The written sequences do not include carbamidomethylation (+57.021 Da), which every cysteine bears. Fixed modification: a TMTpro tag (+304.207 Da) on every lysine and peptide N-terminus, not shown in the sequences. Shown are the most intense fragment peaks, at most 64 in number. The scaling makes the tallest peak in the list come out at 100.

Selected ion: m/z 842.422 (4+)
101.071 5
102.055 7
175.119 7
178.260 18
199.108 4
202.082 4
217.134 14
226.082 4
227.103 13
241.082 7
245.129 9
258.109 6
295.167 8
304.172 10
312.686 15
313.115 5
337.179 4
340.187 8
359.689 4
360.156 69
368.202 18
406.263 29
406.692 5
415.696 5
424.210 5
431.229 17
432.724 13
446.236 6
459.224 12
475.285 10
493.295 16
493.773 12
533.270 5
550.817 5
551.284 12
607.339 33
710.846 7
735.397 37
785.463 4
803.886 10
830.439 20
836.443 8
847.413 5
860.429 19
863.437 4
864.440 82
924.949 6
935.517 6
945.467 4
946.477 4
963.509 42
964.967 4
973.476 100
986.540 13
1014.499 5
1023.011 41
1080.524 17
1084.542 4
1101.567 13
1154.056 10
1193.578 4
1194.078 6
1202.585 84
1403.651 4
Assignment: TSNQEVPFDVPELWFGDDRPSLSPSSR (confidence 0.99)
Chemical formula: C143[13C]7H225N37[15N]2O49 | Monoisotopic mass: 3365.6489 Da | Share of listed intensity explained: 84% | Bond coverage: 20 of 26 | Taxon: Mus musculus | Neutral mass: 3365.659 Da | Order taken from the database: F15-D17, P20-L22, P24-S26
Peak annotations: 101.071 -> imm Q, 102.055 -> imm E, 175.119 -> y1, 199.108 -> internal PE-CO, 202.082 -> internal SN, 217.134 -> internal PF-CO, 227.103 -> internal PE, 245.129 -> internal PF, 258.109 -> internal QE, 340.187 -> internal PEL, 360.156 -> internal PFD, 406.263 -> b1, 446.236 -> y4, 459.224 -> internal VPFD, 475.285 -> b2-H2O, 493.295 -> b2, 493.773 -> y9^2, 533.270 -> y5, 551.284 -> y10^2, 607.339 -> b3, 710.846 -> y13^2, 735.397 -> b4, 803.886 -> y14^2, 830.439 -> y8, 836.443 -> a5, 847.413 -> b5-NH3, 860.429 -> y15^2, 864.440 -> b5, 924.949 -> y16^2, 935.517 -> a6, 946.477 -> b6-NH3, 963.509 -> b6, 964.967 -> y17-NH3^2, 973.476 -> y17^2, 986.540 -> y9, 1014.499 -> y18-NH3^2, 1023.011 -> y18^2, 1080.524 -> y19^2, 1084.542 -> y10-NH3, 1101.567 -> y10, 1154.056 -> y20^2, 1193.578 -> y21-H2O^2, 1194.078 -> y21-NH3^2, 1202.585 -> y21^2, 1403.651 -> y13-NH3

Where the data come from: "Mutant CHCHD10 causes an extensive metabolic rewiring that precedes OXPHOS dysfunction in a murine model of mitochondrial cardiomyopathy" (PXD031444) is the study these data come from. Sample source (organism): Mus musculus. Conditions of this sample: material: heart. Digestion: trypsin. Which instrument and fragmentation? Orbitrap Fusion Lumos and HCD.